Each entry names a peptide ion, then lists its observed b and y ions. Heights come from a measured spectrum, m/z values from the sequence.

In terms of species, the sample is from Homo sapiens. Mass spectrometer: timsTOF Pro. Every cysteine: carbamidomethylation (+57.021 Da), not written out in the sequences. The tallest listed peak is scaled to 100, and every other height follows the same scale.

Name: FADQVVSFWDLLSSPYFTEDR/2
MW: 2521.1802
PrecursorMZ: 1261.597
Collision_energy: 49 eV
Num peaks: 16
462.198 46 b4
520.236 87 y4
561.267 45 b5
660.335 52 b6
667.305 29 y5
747.367 69 b7
830.368 13 y6
894.436 34 b8
927.421 100 y7
1014.453 7 y8
1080.515 64 b9
1101.485 39 y9
1195.542 35 b10
1214.569 29 y10
1421.710 55 b12
1595.774 22 b14

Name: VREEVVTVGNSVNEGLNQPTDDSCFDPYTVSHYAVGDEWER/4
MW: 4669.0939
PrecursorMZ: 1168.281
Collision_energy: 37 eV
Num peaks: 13
692.365 100 b13^2+
712.399 86 b6
756.886 99 b14^2+
791.332 45 y6
813.446 96 b7
890.400 35 y7
912.515 33 b8
962.990 44 b18^2+
969.536 91 b9
1170.611 79 b11
1177.067 24 b22^2+
1269.680 45 b12
1373.572 70 y23^2+

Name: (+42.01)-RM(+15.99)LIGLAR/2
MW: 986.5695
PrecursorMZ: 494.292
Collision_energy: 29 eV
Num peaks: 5
416.262 21 y4
459.238 18 b3
529.346 34 y5
642.430 100 y6
742.428 13 b6

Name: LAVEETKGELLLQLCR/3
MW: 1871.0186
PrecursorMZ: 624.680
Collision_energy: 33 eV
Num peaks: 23
335.150 52 y2
413.239 52 b4
448.234 61 y3
479.248 68 b9^2+
522.797 55 y8^2+
576.292 100 y4
592.332 29 b11^2+
615.355 89 y10^2+
689.376 49 y5
730.401 55 y12^2+
794.922 25 y13^2+
802.460 26 y6
828.446 13 b8
844.456 68 y14^2+
849.461 12 b15^2+
879.975 35 y15^2+
915.544 32 y7
957.489 33 b9
1044.587 4 y8
1070.573 24 b10
1101.609 21 y9
1183.657 22 b11
1229.703 15 y10

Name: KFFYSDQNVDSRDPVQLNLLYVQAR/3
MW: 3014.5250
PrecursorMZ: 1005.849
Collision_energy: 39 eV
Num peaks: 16
423.239 44 b3
586.302 29 b4
749.430 44 y6
788.361 58 b6
801.863 63 b13^2+
862.515 35 y7
886.494 51 y15^2+
899.923 40 b15^2+
916.420 44 b7
944.008 26 y16^2+
963.953 38 b16^2+
1020.495 100 b17^2+
1129.531 26 b9
1215.622 47 y21^2+
1244.558 21 b10
1297.154 36 y22^2+

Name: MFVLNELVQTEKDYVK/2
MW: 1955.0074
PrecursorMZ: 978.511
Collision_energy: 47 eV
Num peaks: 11
279.116 66 b2
409.245 100 y3
524.271 73 y4
652.366 44 y5
734.354 99 b6
882.457 69 y7
946.507 47 b8
1010.515 31 y8
1109.584 36 y9
1222.668 31 y10
1351.710 60 y11

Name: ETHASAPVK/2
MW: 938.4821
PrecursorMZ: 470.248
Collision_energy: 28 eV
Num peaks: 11
343.234 64 y3
368.156 50 b3
414.271 73 y4
501.303 67 y5
526.226 45 b5
572.340 60 y6
597.263 100 b6
694.315 30 b7
709.399 38 y7
793.384 43 b8
810.447 43 y8

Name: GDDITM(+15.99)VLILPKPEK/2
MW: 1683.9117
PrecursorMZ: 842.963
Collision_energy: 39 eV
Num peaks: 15
288.083 81 b3
373.208 100 y3
401.167 69 b4
502.214 21 b5
598.356 42 y5
649.250 46 b6
711.440 33 y6
748.318 51 b7
824.524 63 y7
861.402 74 b8
937.608 34 y8
974.486 13 b9
1036.677 29 y9
1087.570 40 b10
1183.712 35 y10

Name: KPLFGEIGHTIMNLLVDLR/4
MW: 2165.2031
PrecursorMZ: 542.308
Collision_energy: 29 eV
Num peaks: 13
288.203 20 y2
403.230 21 y3
486.307 23 b4
502.298 27 y4
540.795 57 b10^2+
597.338 25 b11^2+
615.382 23 y5
662.858 22 b12^2+
719.879 100 b13^2+
728.466 19 y6
776.421 14 b14^2+
842.477 10 b8
1080.584 11 b10